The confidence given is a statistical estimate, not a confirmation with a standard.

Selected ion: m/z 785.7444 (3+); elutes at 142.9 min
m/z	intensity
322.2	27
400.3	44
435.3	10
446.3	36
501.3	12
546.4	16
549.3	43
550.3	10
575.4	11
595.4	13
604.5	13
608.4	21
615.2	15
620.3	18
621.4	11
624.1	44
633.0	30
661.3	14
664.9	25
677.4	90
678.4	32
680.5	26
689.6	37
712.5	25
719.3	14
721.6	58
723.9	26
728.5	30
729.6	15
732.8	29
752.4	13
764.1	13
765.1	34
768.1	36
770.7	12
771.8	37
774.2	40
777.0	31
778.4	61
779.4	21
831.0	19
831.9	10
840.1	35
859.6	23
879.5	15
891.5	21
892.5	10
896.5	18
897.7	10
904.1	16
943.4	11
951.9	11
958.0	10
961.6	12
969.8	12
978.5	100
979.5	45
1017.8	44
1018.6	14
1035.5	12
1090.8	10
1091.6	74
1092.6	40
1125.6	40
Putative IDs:
* (tmt)-GITNLC(triox)VIGGDGSLTGANLFR | 80%
* (tmt)-GITNLC(triox)VIGGDGSLTGANIFR | 5%
Labelled peaks, assuming the first: y(2) 322.2, b(2) 400.3, y(3) 435.3, y(8)++ 446.3, b(3) 501.3, y(4) 549.3, y(4) iso1 550.3, y(12)++ 604.5, b(4) 615.2, y(5) 620.3, y(13)++ 633.0, y(6) 677.4, y(6) iso1 678.4, b(12)-H2O++ or y(14)-H2O++ 680.5, y(14)++ or b(12)++ 689.6, b(13)-H2O++ 723.9, b(5) 728.5, b(5) iso1 729.6, b(13)++ 732.8, y(7) 778.4, y(7) iso1 779.4, b(15)-H2O++ 831.0, b(15)++ 840.1, b(16)-H2O++ 859.6, b(6) 879.5, y(8) 891.5, y(8) iso1 892.5, b(17)++ 904.1, b(18)-H2O++ 951.9, y(9) or b(7) 978.5, b(19)++ 1017.8, y(10) 1035.5, b(8) 1091.6, b(8) iso1 1092.6

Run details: Sample source (organism): Homo sapiens. Conditions of this sample: fraction: 18. Digestion was done with trypsin. How were the spectra acquired? On Orbitrap Fusion Lumos, using CID. Low-resolution MS/MS; allow 0.5 m/z on fragment masses.